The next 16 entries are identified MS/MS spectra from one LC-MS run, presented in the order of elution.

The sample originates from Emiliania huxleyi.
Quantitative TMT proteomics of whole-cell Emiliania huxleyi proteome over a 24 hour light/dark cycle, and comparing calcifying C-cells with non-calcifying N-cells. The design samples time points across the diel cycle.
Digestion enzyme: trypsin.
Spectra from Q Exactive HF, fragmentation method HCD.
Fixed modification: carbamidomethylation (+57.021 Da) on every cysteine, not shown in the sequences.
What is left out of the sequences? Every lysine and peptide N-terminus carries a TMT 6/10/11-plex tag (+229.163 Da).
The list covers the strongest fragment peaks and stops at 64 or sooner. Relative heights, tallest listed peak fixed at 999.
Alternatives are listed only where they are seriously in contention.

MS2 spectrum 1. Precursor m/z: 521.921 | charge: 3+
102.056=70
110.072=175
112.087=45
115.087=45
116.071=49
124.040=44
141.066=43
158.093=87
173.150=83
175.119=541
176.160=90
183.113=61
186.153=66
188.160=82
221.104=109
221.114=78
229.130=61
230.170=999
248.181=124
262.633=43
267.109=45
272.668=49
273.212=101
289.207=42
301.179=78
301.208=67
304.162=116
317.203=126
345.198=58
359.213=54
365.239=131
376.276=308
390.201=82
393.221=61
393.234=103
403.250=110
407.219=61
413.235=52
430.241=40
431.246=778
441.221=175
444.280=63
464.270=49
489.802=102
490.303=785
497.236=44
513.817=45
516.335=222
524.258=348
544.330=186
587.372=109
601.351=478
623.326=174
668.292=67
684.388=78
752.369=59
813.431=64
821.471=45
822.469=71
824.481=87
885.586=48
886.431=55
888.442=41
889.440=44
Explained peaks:
- y1, 175.119
- y2, 304.162
- y3, 441.221
- y3 2+, 221.114
- b1, 317.203
- b2, 431.246
- b3, 544.330
- b4, 601.351
- y1-NH3, 158.093
- y4-CH4SO, 524.258
- y5-CH4SO, 623.326
- y6-CH4SO, 752.369
- b2-H2O, 413.235
- b5-CH4SO, 684.388
- b6-CH4SO, 813.431
- a1, 289.207
- a2, 403.250
- a3, 516.335
- Imm-E, 102.056
- Imm-H, 110.072
- Imm-R-NH3, 112.087
- intact tag, 230.170
Top candidate: SNLGM[Oxidation]EVM[Oxidation]HER [99%]
PTMs: oxidation on M5 and oxidation on M8; Calculated mass: 1562.7384 Da; Matched intensity: 57%; Backbone bonds with an ion: 7 of 10; Organism: Emiliania huxleyi; Residues the ladder does not order: M5-M8

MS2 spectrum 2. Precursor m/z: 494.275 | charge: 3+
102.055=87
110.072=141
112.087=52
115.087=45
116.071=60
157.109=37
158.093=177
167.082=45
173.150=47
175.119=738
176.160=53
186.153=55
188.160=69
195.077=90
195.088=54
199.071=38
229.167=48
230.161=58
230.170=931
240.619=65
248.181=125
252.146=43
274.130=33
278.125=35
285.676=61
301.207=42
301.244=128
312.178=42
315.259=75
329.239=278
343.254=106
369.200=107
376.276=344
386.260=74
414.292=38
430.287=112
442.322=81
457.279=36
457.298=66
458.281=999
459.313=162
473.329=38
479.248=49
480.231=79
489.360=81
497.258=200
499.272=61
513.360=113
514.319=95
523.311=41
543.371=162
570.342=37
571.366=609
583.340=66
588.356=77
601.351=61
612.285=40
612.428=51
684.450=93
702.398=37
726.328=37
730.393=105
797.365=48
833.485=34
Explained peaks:
- y1, 175.119
- y2, 312.178
- y3, 369.200
- y4, 497.258
- y5, 612.285
- y6, 726.328
- y7, 797.365
- b1, 329.239
- b2, 458.281
- b3, 571.366
- b4, 684.450
- y1-H2O, 157.109
- y1-NH3, 158.093
- y4-H2O, 479.248
- y4-NH3, 480.231
- y4-NH3 2+, 240.619
- a1, 301.244
- a2, 430.287
- a3, 543.371
- internal GH, 195.088
- Imm-E, 102.055
- Imm-H, 110.072
- Imm-R-NH3, 112.087
- intact tag, 230.170
Top candidate: VEIIANDQGHR [99%]
PTMs: only the fixed ones; Calculated mass: 1479.7997 Da; Matched intensity: 65%; Backbone bonds with an ion: 10 of 10; Organism: Emiliania huxleyi; Residues the ladder does not order: none

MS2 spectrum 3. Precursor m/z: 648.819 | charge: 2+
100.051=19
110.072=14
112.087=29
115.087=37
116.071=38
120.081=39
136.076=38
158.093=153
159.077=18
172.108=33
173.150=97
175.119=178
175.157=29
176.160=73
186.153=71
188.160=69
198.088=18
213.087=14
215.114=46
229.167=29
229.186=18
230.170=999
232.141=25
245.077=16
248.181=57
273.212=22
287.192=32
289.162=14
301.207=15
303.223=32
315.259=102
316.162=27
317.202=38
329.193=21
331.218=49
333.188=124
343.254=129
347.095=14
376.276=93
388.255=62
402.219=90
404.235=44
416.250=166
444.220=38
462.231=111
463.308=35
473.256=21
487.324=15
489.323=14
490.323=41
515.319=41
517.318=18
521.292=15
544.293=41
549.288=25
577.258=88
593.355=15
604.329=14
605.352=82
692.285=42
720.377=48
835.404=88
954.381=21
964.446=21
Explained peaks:
- y1, 175.119
- y2, 232.141
- y3, 333.188
- y4, 462.231
- y5, 577.258
- y6, 692.285
- y8, 954.381
- b1, 343.254
- b2, 490.323
- b3, 605.352
- b4, 720.377
- b5, 835.404
- b6, 964.446
- y1-NH3, 158.093
- y2-NH3, 215.114
- y3-NH3, 316.162
- y4-H2O, 444.220
- a1, 315.259
- Imm-R-NH3, 112.087
- Imm-F, 120.081
- intact tag, 230.170
Top candidate: LFDDDETGR [99%]
PTMs: only the fixed ones; Calculated mass: 1295.6196 Da; Matched intensity: 60%; Backbone bonds with an ion: 8 of 8; Residues the ladder does not order: none

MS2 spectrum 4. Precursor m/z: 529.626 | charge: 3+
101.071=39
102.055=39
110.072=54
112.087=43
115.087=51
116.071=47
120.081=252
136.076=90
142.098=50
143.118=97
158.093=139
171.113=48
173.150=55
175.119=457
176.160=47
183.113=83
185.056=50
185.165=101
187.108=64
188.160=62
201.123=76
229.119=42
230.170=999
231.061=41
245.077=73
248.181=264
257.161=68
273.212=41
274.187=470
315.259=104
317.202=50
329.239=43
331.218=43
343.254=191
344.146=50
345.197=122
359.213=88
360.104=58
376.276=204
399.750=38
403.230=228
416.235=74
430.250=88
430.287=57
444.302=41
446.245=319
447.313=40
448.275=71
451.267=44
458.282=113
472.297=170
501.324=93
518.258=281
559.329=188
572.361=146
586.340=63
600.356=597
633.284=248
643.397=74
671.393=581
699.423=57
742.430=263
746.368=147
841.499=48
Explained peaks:
- y1, 175.119
- y2, 274.187
- y3, 403.230
- y4, 518.258
- y5, 633.284
- y6, 746.368
- b1, 343.254
- b2, 472.297
- b4, 600.356
- b5, 671.393
- b6, 742.430
- b7, 841.499
- y1-NH3, 158.093
- y2-NH3, 257.161
- a1, 315.259
- a2, 444.302
- a3, 501.324
- a4, 572.361
- a5, 643.397
- internal AV-CO, 143.118
- internal AV, 171.113
- internal LD-CO, 201.123
- internal LD, 229.119
- internal DD, 231.061
- internal DE, 245.077
- internal LDD, 344.146
- internal DDE, 360.104
- Imm-E, 102.055
- Imm-R-NH3, 112.087
- intact tag, 230.170
Top candidate: IEGAAAVLDDEVR [99%]
PTMs: only the fixed ones; Calculated mass: 1585.8514 Da; Matched intensity: 66%; Backbone bonds with an ion: 11 of 12; Organism: Emiliania huxleyi; Residues the ladder does not order: G3-A4

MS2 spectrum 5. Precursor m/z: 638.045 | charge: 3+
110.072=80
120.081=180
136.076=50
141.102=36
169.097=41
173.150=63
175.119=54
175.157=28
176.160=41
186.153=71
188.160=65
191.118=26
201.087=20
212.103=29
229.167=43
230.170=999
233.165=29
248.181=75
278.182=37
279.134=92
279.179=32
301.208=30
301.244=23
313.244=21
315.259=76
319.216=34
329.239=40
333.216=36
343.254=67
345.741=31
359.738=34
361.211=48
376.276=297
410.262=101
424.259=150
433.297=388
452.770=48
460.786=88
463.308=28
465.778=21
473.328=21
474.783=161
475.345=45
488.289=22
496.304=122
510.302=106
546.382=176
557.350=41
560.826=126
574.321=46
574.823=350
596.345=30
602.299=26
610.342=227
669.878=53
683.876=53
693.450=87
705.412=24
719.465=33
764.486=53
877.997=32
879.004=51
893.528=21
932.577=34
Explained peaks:
- y1, 376.276
- y2, 433.297
- y3, 546.382
- y4, 693.450
- y5, 764.486
- y6, 893.528
- b1, 361.211
- b2 2+, 359.738
- b3 2+, 424.259
- b4 2+, 474.783
- b5 2+, 510.302
- b6 2+, 574.823
- b7 2+, 610.342
- b8 2+, 683.876
- b4-H2O 2+, 465.778
- a1, 333.216
- internal AE, 201.087
- Imm-F, 120.081
- intact tag, 230.170
Top candidate: MKETAEAFLGK [99%]
PTMs: only the fixed ones; Calculated mass: 1911.1108 Da; Matched intensity: 61%; Backbone bonds with an ion: 10 of 10; Residues the ladder does not order: none

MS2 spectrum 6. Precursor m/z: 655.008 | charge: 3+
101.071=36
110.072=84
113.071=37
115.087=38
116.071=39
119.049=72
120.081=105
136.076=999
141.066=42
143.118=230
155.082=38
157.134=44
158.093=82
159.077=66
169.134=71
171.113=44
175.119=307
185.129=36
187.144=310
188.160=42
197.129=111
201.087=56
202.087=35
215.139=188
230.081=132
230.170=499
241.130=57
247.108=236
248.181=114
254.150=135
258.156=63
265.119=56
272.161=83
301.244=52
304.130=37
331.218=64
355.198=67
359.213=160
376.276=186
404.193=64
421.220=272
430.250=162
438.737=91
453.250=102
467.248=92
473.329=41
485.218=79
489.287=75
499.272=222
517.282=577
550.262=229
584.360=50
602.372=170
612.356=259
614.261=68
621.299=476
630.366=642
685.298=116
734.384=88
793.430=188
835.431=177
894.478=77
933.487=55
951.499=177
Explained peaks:
- y1, 175.119
- y3, 485.218
- y4, 614.261
- y5, 685.298
- b1, 359.213
- b2, 430.250
- b3, 517.282
- b4, 630.366
- b5, 793.430
- b6, 894.478
- b7, 951.499
- y1-NH3, 158.093
- y2-CH4SO, 258.156
- y3-CH4SO, 421.220
- y4-CH4SO, 550.262
- y5-CH4SO, 621.299
- y6-CH4SO, 734.384
- y7-CH4SO, 835.431
- b3-H2O, 499.272
- b4-H2O, 612.356
- b7-H2O, 933.487
- a1, 331.218
- a3, 489.287
- a4, 602.372
- internal AS-H2O, 141.066
- internal GI-CO, 143.118
- internal LA-CO, 157.134
- internal AS, 159.077
- internal GI, 171.113
- internal LA, 185.129
- internal IT-CO, 187.144
- internal IT-H2O, 197.129
- internal AE, 201.087
- internal IT, 215.139
- internal YT-H2O, 247.108
- internal ASI-H2O, 254.150
- internal YT, 265.119
- internal ASI, 272.161
- Imm-Y, 136.076
- intact tag, 230.170
Top candidate: EASIYTGITLAEYM[Oxidation]R [99%]
PTMs: oxidation on M14; Calculated mass: 1961.9971 Da; Matched intensity: 82%; Backbone bonds with an ion: 11 of 14; Residues the ladder does not order: I8-L10, Y13-M14

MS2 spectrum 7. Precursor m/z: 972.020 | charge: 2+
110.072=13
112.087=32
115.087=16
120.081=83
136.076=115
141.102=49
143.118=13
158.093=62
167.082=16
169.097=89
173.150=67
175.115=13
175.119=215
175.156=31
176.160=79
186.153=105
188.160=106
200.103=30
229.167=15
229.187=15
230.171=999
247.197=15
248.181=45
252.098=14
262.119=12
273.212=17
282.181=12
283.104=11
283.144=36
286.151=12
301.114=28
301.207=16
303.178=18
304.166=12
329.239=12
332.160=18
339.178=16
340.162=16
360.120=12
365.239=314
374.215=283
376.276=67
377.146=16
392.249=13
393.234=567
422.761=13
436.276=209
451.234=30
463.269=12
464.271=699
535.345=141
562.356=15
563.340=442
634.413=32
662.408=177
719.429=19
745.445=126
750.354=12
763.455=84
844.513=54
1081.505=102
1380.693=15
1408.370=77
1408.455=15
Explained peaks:
- y1, 175.119
- y2, 303.178
- y3, 374.215
- y6, 750.354
- y9, 1081.505
- y12, 1380.693
- b1, 393.234
- b2, 464.271
- b3, 563.340
- b4, 662.408
- b5, 763.455
- y1-NH3, 158.093
- y2-NH3, 286.151
- b5-H2O, 745.445
- b6-H2O, 844.513
- a1, 365.239
- a2, 436.276
- a3, 535.345
- a4, 634.413
- internal PA-CO, 141.102
- internal PA, 169.097
- internal AQ, 200.103
- internal FN, 262.119
- internal NDA, 301.114
- internal PAY, 332.160
- internal FND, 377.146
- Imm-R-NH3, 112.087
- Imm-F, 120.081
- Imm-Y, 136.076
- intact tag, 230.171
Top candidate: YAVVTVPAYFNDAQR [99%]
PTMs: only the fixed ones; Calculated mass: 1942.0152 Da; Matched intensity: 84%; Backbone bonds with an ion: 10 of 14; Organism: Emiliania huxleyi; Residues the ladder does not order: P7-Y9, F10-D12

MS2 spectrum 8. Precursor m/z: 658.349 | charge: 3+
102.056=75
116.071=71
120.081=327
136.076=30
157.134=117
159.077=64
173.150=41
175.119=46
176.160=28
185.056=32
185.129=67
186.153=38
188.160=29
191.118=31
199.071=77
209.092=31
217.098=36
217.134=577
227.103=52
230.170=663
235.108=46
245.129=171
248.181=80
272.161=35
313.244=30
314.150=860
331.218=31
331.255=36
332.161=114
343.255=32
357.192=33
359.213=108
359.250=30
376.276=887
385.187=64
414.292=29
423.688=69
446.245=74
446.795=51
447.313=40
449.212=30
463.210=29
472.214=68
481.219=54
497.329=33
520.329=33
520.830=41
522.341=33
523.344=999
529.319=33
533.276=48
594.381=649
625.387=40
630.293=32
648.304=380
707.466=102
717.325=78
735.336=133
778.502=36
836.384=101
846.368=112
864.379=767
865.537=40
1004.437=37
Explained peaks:
- y1, 376.276
- y2, 523.344
- y3, 594.381
- y4, 707.466
- y5, 778.502
- y6, 865.537
- b1, 359.213
- b2, 446.245
- b3, 533.276
- b4, 648.304
- b5, 735.336
- b6, 864.379
- y1-NH3, 359.250
- b4-H2O, 630.293
- b5-H2O, 717.325
- b6-H2O, 846.368
- a1, 331.218
- a6, 836.384
- internal AL-CO, 157.134
- internal SA, 159.077
- internal AL, 185.129
- internal EP-H2O, 209.092
- internal FS-H2O, 217.098
- internal PF-CO, 217.134
- internal EP, 227.103
- internal FS, 235.108
- internal PF, 245.129
- internal SAL, 272.161
- internal PFS-H2O, 314.150
- internal PFS, 332.161
- Imm-E, 102.056
- Imm-F, 120.081
- intact tag, 230.170
Top candidate: ESSDSEPFSALAFK [99%]
PTMs: only the fixed ones; Calculated mass: 1972.0195 Da; Matched intensity: 86%; Backbone bonds with an ion: 12 of 13; Organism: Emiliania huxleyi; Residues the ladder does not order: P7-F8

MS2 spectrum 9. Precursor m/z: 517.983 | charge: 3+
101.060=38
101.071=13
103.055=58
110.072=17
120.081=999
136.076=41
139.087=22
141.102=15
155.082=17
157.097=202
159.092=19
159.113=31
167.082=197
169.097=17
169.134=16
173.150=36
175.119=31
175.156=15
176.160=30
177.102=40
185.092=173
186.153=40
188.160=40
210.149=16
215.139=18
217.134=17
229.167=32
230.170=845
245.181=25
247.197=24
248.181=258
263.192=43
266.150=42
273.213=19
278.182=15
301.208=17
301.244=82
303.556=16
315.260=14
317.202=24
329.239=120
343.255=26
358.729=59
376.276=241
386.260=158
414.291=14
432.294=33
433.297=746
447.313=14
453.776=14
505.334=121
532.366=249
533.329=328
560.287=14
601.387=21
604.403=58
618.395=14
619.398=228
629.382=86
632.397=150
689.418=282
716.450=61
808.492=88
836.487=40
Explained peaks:
- y1, 376.276
- y2, 433.297
- y3, 532.366
- y4, 619.398
- y5, 716.450
- y5 2+, 358.729
- b1, 329.239
- b2, 386.260
- b3, 533.329
- b4, 632.397
- b5, 689.418
- b6, 836.487
- y4-H2O, 601.387
- a1, 301.244
- a3, 505.334
- a4, 604.403
- a6, 808.492
- internal VG, 157.097
- internal PS-H2O, 167.082
- internal PS, 185.092
- Imm-F, 120.081
- intact tag, 230.170
Top candidate: VGFVGFPSVGK [99%]
PTMs: only the fixed ones; Calculated mass: 1550.9226 Da; Matched intensity: 80%; Backbone bonds with an ion: 10 of 10; Residues the ladder does not order: none

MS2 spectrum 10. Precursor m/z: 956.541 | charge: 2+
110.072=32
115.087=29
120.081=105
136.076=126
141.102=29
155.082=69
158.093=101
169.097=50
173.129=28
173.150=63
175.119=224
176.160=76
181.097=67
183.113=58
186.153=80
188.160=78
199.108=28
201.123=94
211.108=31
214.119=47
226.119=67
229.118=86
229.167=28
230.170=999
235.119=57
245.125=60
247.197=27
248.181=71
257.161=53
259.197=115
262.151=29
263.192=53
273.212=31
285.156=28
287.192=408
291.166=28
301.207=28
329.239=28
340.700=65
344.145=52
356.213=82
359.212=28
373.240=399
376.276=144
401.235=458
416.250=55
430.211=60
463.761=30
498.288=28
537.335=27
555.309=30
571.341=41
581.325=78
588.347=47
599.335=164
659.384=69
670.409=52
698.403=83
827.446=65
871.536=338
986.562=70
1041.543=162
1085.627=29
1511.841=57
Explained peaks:
- y1, 175.119
- y2, 262.151
- y6, 588.347
- y7, 659.384
- y9, 871.536
- y10, 986.562
- y11, 1085.627
- y15, 1511.841
- b1, 287.192
- b2, 401.235
- b3, 498.288
- b4, 599.335
- b5, 698.403
- b6, 827.446
- b8, 1041.543
- y1-NH3, 158.093
- y2-NH3, 245.125
- b4-H2O, 581.325
- a1, 259.197
- a2, 373.240
- a4, 571.341
- a5, 670.409
- internal TV-CO, 173.129
- internal PT-H2O, 181.097
- internal TV-H2O, 183.113
- internal PT, 199.108
- internal TV, 201.123
- internal VE-H2O, 211.108
- internal GGV, 214.119
- internal VE, 229.118
- internal VAGG, 285.156
- internal EVD, 344.145
- intact tag, 230.170
Top candidate: GNPTVEVDLVAGGVLSR [99%]
PTMs: only the fixed ones; Calculated mass: 1911.0628 Da; Matched intensity: 73%; Backbone bonds with an ion: 12 of 16; Residues the ladder does not order: L9-V10, G12-L15

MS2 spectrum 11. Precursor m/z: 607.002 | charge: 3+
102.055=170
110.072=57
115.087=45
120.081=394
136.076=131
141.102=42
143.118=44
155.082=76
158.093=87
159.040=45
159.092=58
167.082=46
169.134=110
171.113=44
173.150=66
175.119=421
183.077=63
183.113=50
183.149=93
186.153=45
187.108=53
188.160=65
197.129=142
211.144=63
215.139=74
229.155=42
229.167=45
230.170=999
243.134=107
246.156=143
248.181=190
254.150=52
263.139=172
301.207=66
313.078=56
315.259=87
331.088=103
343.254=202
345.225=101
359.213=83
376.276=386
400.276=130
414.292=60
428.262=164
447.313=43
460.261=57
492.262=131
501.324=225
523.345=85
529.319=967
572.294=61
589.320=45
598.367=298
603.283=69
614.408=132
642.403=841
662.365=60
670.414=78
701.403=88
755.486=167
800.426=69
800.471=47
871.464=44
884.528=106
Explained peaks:
- y1, 175.119
- y2, 246.156
- y3, 345.225
- y4, 492.262
- y6, 662.365
- b1, 343.254
- b2, 400.276
- b3, 529.319
- b4, 642.403
- b5, 755.486
- b6, 884.528
- y1-NH3, 158.093
- y4-CH4SO, 428.262
- y6-CH4SO, 598.367
- y8-CH4SO, 800.426
- y9-CH4SO, 871.464
- a1, 315.259
- a3, 501.324
- a4, 614.408
- Imm-E, 102.055
- intact tag, 230.170
Top candidate: LGEIIEASDGLM[Oxidation]VAR [99%]
PTMs: oxidation on M12; Calculated mass: 1817.9760 Da; Matched intensity: 60%; Backbone bonds with an ion: 11 of 14; Residues the ladder does not order: A7-D9, G10-L11

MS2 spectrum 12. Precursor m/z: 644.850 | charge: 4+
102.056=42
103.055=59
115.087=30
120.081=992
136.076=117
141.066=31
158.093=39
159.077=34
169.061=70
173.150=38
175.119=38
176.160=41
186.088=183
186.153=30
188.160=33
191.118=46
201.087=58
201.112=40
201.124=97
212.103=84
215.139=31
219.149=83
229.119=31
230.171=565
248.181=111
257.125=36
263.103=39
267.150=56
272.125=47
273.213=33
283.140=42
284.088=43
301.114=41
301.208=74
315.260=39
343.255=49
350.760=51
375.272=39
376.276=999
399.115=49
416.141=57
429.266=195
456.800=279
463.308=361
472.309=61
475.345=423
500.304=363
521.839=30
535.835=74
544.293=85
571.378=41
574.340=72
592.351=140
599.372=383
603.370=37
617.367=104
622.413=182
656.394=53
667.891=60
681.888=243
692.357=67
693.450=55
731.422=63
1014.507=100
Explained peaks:
- y1, 376.276
- y2, 475.345
- y3, 622.413
- y4, 693.450
- b1, 301.208
- b2, 429.266
- b3, 500.304
- b4, 599.372
- b5, 656.394
- b8, 1014.507
- a1, 273.213
- a3, 472.309
- a4, 571.378
- internal AS-H2O, 141.066
- internal GQ-CO, 158.093
- internal AS, 159.077
- internal GQ, 186.088
- internal AE, 201.087
- internal DL-CO, 201.124
- internal DL, 229.119
- internal ANA, 257.125
- internal AAE, 272.125
- internal GQD, 301.114
- internal GQDD, 416.141
- Imm-E, 102.056
- Imm-F, 120.081
- intact tag, 230.171
Top candidate: AQAVGQDDLANAASAAEAAFVK [90%]
PTMs: only the fixed ones; Calculated mass: 2575.3648 Da; Matched intensity: 64%; Backbone bonds with an ion: 10 of 21; Organism: Emiliania huxleyi; Residues the ladder does not order: Q6-D8, L9-A18

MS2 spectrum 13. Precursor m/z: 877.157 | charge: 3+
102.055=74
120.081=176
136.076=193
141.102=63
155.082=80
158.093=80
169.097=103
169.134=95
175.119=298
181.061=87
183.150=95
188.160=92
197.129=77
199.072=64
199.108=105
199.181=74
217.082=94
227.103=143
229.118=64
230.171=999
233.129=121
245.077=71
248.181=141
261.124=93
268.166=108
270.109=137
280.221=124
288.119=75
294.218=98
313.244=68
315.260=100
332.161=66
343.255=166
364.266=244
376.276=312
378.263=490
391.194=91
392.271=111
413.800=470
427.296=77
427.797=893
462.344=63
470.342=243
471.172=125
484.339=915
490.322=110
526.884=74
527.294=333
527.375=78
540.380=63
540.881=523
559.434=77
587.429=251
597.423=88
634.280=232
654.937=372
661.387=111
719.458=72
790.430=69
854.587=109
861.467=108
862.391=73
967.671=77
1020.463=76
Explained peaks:
- y1, 175.119
- y3, 391.194
- y5, 634.280
- y7, 862.391
- y9, 1020.463
- b1, 587.429
- b1 2+, 294.218
- b3 2+, 378.263
- b4, 854.587
- b4 2+, 427.797
- b5, 967.671
- b5 2+, 484.339
- b6 2+, 540.881
- b7 2+, 597.423
- b8 2+, 654.937
- b9 2+, 719.458
- y1-NH3, 158.093
- a1, 559.434
- internal PA-CO, 141.102
- internal PA, 169.097
- internal ES-H2O, 199.072
- internal ES, 217.082
- internal LD, 229.118
- internal DE, 245.077
- internal PAV, 268.166
- Imm-E, 102.055
- intact tag, 230.171
Top candidate: KPAVLLLDEATSALDNESER [99%]
PTMs: only the fixed ones; Calculated mass: 2628.4376 Da; Matched intensity: 57%; Backbone bonds with an ion: 13 of 19; Residues the ladder does not order: P2-A3, A10-T11, S12-A13, L14-D15, N16-E17, S18-E19

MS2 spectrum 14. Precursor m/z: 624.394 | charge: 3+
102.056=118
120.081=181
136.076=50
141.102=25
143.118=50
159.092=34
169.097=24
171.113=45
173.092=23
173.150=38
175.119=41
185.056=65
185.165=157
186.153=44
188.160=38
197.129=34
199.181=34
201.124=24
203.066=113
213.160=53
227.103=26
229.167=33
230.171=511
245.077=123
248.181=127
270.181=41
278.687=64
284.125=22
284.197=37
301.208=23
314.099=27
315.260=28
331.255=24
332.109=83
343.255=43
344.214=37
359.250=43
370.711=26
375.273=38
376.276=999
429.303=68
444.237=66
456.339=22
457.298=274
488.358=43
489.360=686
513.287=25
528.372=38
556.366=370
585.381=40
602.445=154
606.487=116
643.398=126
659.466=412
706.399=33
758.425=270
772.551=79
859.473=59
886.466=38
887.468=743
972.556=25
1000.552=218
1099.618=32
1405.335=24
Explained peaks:
- y1, 376.276
- y2, 489.360
- y3, 602.445
- y4, 659.466
- y5, 772.551
- b2, 344.214
- b3, 457.298
- b4, 556.366
- b5, 643.398
- b6, 758.425
- b7, 887.468
- b8, 1000.552
- b9, 1099.618
- y1-NH3, 359.250
- a3, 429.303
- a4, 528.372
- a7, 859.473
- a8, 972.556
- internal GL-CO, 143.118
- internal GL, 171.113
- internal SD-H2O, 185.056
- internal LV-CO, 185.165
- internal SD, 203.066
- internal LV, 213.160
- internal DE, 245.077
- internal GLV, 270.181
- internal IGI, 284.197
- internal SDE-H2O, 314.099
- internal SDE, 332.109
- Imm-E, 102.056
- intact tag, 230.171
Top candidate: GGLVSDEIVIGIIK [99%]
PTMs: only the fixed ones; Calculated mass: 1870.1545 Da; Matched intensity: 81%; Backbone bonds with an ion: 12 of 13; Organism: Emiliania huxleyi; Residues the ladder does not order: G1-G2

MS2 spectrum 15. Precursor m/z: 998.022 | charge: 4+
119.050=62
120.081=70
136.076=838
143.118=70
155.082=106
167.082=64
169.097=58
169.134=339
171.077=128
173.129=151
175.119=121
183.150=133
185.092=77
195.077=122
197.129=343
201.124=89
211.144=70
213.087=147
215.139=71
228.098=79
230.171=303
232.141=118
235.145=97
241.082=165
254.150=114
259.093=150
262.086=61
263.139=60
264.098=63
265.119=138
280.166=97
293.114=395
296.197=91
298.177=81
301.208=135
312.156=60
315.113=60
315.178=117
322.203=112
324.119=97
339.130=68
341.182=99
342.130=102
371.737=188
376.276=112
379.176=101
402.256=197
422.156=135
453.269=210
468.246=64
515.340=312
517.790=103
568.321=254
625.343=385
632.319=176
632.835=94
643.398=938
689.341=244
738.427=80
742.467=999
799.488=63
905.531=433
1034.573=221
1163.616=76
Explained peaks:
- y1, 175.119
- y2, 232.141
- y3, 379.176
- y6, 632.319
- y7, 689.341
- b1, 301.208
- b2, 402.256
- b3, 515.340
- b4, 643.398
- b5, 742.467
- b6, 905.531
- b7, 1034.573
- b8, 1163.616
- y3-CH4SO, 315.178
- y6-CH4SO, 568.321
- y7-CH4SO, 625.343
- y8-CH4SO, 738.427
- internal GP, 155.082
- internal PV-CO, 169.134
- internal TV-CO, 173.129
- internal PL-CO, 183.150
- internal DP-CO, 185.092
- internal PV, 197.129
- internal TV, 201.124
- internal PL, 211.144
- internal DP, 213.087
- internal TI, 215.139
- internal VY-CO, 235.145
- internal EE-H2O, 241.082
- internal PGV, 254.150
- internal EE, 259.093
- internal CT, 262.086
- internal VY, 263.139
- internal YE-CO, 265.119
- internal PLS-H2O, 280.166
- internal YE, 293.114
- internal PVV, 296.197
- internal PLS, 298.177
- internal DPV, 312.156
- internal YEE, 422.156
- Imm-Y, 136.076
- intact tag, 230.171
Top candidate: ATIQVYEETSGLTVGDPVVCTAQPLSLQLGPGVM[Oxidation]GR [90%]
PTMs: oxidation on M34; Calculated mass: 3988.0488 Da; Matched intensity: 82%; Backbone bonds with an ion: 13 of 35; Residues the ladder does not order: T9-L29, P31-V33

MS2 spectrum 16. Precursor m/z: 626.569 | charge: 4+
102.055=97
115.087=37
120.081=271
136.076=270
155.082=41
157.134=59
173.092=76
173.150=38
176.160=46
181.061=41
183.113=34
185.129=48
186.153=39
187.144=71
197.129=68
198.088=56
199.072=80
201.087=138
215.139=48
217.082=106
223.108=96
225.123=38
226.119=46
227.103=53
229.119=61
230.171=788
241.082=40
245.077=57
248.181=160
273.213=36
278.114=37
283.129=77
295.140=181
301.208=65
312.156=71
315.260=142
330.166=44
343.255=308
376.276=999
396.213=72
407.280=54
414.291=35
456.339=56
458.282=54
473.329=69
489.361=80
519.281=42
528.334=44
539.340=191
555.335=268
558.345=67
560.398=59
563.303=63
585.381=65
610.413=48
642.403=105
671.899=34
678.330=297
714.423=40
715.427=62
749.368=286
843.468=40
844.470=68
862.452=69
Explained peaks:
- y1, 376.276
- y2, 539.340
- b1, 301.208
- b3, 563.303
- b4, 678.330
- b5, 749.368
- b6, 862.452
- a1, 273.213
- internal LDT-H2O, 312.156
- internal LDT, 330.166
- Imm-E, 102.055
- Imm-F, 120.081
- Imm-Y, 136.076
- intact tag, 230.171
Top candidate: AFDDAIAELDTLDEESYK [90%]
PTMs: only the fixed ones; Calculated mass: 2502.2419 Da; Matched intensity: 49%; Backbone bonds with an ion: 7 of 17; Residues the ladder does not order: F2-D3, A7-S16